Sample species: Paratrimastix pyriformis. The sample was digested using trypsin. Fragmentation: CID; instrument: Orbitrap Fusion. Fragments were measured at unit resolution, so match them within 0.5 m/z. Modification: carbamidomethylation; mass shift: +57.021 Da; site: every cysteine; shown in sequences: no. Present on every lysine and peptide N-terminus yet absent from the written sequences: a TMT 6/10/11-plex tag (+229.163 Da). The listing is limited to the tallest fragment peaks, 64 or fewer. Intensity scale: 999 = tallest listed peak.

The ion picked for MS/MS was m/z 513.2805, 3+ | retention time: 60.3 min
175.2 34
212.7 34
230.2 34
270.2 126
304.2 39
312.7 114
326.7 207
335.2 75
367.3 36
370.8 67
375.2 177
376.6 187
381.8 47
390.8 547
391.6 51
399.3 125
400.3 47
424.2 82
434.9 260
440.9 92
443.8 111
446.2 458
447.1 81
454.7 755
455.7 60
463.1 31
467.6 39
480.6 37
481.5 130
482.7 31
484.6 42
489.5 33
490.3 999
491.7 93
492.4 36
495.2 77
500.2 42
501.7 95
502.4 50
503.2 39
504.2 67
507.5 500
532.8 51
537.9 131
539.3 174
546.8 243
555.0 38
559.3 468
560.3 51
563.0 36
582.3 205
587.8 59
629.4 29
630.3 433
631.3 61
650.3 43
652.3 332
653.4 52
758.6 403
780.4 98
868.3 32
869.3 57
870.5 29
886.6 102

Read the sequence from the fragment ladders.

In neutral form, the 3+ precursor at m/z 513.2805 has a mass of 1536.820 Da.

In the y series, reading runs from the C-terminus and begins at water plus a proton (19.018):
y1 175.2: +156.2 = R
y2 304.2: +129.0 = E
y3 375.2: +71.0 = A
y4 446.2: +71.0 = A
y5 559.3: +113.1 = L/I
y6 630.3: +71.0 = A
y7 758.6: +128.3 = Q
End of the y ladder to MH+: 779.2 = a gap of unknown composition

The b series goes from the N-terminus, and its starting value is a proton (1.007):
b2 424.2: +423.2 = possibly G + H, or P + P, after taking off the terminal +229.16
b3 539.3: +115.1 = D
b4 652.3: +113.0 = L/I
b5 780.4: +128.1 = Q

Reading, N- to C-terminus: {423.2}DLQQALAAER (unresolved stretches are given as masses). Mass does not tell L from I, so L stands for either.

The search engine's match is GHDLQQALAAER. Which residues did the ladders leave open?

[TMT6plex]-GH accounts for the 423.2 gap (calc. 423.243).
Calculated mass 1536.821 Da; observed 1536.820 Da.

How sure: 0.99
Matched peaks:
175.2: y1
270.2: b3 2+
304.2: y2
326.7: b4 2+
375.2: y3
390.8: b5 2+
424.2: b2
434.9: y8-H2O 2+
443.8: y8 2+
446.2: y4
447.1: y4 isotope
454.7: b6 2+
490.3: b7 2+
491.7: y9-NH3 2+ or y9-H2O 2+
500.2: y9 2+
507.5: parent-H2O 3+
537.9: b8-H2O 2+
539.3: b3
546.8: b8 2+
559.3: y5
560.3: y5 isotope
582.3: b9 2+
630.3: y6
631.3: y6 isotope
652.3: b4
653.4: b4 isotope
758.6: y7
780.4: b5